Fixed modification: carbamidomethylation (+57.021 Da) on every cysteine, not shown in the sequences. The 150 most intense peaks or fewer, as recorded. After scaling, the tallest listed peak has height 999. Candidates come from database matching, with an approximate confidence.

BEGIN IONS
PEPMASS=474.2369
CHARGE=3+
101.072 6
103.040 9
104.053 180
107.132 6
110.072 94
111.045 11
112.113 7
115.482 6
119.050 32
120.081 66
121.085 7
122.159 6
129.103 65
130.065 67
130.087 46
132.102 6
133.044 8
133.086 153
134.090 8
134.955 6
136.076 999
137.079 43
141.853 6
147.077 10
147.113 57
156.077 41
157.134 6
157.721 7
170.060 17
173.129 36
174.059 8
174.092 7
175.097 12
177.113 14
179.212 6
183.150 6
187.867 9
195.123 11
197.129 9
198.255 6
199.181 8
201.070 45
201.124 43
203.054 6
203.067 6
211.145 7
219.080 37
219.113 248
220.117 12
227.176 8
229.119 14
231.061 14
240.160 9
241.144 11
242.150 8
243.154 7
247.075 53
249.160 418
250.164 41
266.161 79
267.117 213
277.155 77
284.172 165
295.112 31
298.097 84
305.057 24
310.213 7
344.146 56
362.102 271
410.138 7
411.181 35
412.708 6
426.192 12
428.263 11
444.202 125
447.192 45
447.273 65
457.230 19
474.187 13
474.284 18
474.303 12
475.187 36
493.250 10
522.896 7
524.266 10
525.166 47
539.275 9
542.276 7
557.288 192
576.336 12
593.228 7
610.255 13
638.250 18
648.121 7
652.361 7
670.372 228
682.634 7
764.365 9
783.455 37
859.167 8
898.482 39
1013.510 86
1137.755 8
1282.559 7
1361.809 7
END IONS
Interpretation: LYMDDILLCHK
Assignment confidence: almost certain
Modified residues: only the fixed ones; Calculated monoisotopic mass: 1419.6890 Da; Matched intensity: 76%; Bonds covered: 9 of 10; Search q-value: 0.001; Neutral mass: 1419.689 Da; Cleavage: one end was not made by the enzyme; Order not fixed by the main ion series: L1-Y2
Ions assigned:
ion	m/z
immonium M	104.053
immonium H	110.072
y1-H2O	129.103
y1-NH3	130.087
immonium C(cam)	133.044
immonium Y	136.076
immonium Y 13C	137.079
y1	147.113
IL-CO internal	199.181
DI-CO internal	201.124
DD-CO internal	203.067
MD-CO internal	219.080
IL internal	227.176
DI internal	229.119
DD internal	231.061
MD internal	247.075
a2	249.160
a2 13C	250.164
y2-H2O	266.161
YM-CO internal	267.117
b2	277.155
y2	284.172
YM internal	295.112
CH internal	298.097
DDI internal	344.146
MDD internal	362.102
YMD internal	410.138
LCH internal	411.181
y3-H2O	426.192
y3	444.202
DDIL internal	457.230
MDDI internal	475.187
LLCH internal	524.266
YMDD internal	525.166
y4-H2O	539.275
y4	557.288
a5	610.255
b5	638.250
y5	670.372
y6	783.455
y7	898.482
y8	1013.510

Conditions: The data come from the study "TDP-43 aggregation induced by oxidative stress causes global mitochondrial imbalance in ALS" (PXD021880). Biological source: Mus musculus. Proteolytic enzyme: trypsin. Data were collected on Q Exactive HF. Multiply charged fragments may be listed at their singly charged m/z, since the data were charge-deconvoluted.